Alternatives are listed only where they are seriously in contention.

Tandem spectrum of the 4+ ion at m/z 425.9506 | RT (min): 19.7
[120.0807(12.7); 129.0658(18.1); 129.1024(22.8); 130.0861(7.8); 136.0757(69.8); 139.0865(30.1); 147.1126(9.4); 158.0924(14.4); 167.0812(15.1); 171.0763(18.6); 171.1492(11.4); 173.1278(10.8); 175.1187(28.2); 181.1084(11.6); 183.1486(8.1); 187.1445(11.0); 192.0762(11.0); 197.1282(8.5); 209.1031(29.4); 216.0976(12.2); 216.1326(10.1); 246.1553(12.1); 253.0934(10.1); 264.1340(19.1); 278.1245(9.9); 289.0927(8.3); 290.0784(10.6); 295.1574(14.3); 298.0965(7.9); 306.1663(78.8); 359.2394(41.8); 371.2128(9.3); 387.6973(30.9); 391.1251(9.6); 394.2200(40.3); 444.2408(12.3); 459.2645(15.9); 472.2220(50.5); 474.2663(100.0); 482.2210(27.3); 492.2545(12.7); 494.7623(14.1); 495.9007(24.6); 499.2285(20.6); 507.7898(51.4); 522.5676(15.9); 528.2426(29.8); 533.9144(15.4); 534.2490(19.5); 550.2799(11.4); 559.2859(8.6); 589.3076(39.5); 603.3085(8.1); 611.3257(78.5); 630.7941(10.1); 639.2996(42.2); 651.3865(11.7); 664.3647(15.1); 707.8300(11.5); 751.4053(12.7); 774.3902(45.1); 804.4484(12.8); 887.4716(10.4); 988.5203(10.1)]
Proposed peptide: TNAHC(+57.02)ETLYHDIAR (confidence 0.99)
Formula: C71H109N23O24S | Precursor error: -0.2 ppm | Bond coverage: 13 of 13 | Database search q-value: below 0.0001 | From protein: Eukaryotic translation initiation factor 3 subunit A (NEZAVI_LOCUS12718, A0A9P0HMB6) | Protein positions: 168-181 | Neutral mass: 1699.773 Da | Order not fixed by the main ion series: none
Identified fragments: 136.0757 (imm. Y), 158.0924 (y1-NH3), 175.1187 (y1), 181.1084 (int(AH-CO)), 209.1031 (int(AH)), 216.0976 (b2), 246.1553 (y2), 253.0934 (int(HD)), 290.0784 (int(C(+57.02)E)), 298.0965 (int(HC(+57.02))), 306.1663 (y5++), 359.2394 (y3), 387.6973 (y6++), 391.1251 (int(C(+57.02)ET)), 444.2408 (y7++), 472.2220 (y11+++), 474.2663 (y4), 494.7623 (y8++), 495.9007 (y12+++), 533.9144 (y13+++), 534.2490 (y13+++ isotope), 550.2799 (y9-H2O++), 559.2859 (y9++), 611.3257 (y5), 639.2996 (y10++), 707.8300 (y11++), 774.3902 (y6), 887.4716 (y7), 988.5203 (y8)

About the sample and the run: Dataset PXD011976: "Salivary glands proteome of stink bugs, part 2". Sampled organism(s): Nezara viridula. The proteins had been digested by trypsin. Instrument used: Q Exactive Plus.